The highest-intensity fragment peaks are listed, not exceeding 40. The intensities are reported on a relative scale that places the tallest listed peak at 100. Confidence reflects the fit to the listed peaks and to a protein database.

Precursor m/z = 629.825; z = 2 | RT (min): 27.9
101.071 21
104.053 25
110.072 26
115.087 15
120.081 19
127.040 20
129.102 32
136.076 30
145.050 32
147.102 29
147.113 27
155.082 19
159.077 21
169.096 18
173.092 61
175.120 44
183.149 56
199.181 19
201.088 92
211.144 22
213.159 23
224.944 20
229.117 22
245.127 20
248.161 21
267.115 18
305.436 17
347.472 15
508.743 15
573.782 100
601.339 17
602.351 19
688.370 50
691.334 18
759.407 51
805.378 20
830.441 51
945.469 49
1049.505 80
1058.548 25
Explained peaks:
- y1, 175.120
- y5, 601.339
- y6, 688.370
- y7, 759.407
- y8, 830.441
- y9, 945.469
- y10, 1058.548
- b2, 201.088
- a2, 173.092
- Imm-Q, 101.071
Proposed peptides:
- AELDAASGQLQR: 0.99
Modifications: none
Formula: C51H87N17O20
Explained intensity: 36%
Bonds covered: 7 of 11
Source protein: Uncharacterized protein (CHLRE_07g323250v5, A0A2K3DJ61)
Residues: 131-142
Stretches of unproven order: A1-E2, G8-Q11

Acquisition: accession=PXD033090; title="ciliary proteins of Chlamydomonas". Sample species: Chlamydomonas reinhardtii. Cilia isolated by pH shock deciliation and sucrose gradient; RIPA lysis, acetone precipitation, reduction/alkylation, trypsin digestion in SDC; nano-LC C18 (EASY-nLC1200) on Q Exactive HF-X, DDA top 20 HCD; label-free quantification. The protease used was trypsin. Fragmentation = HCD.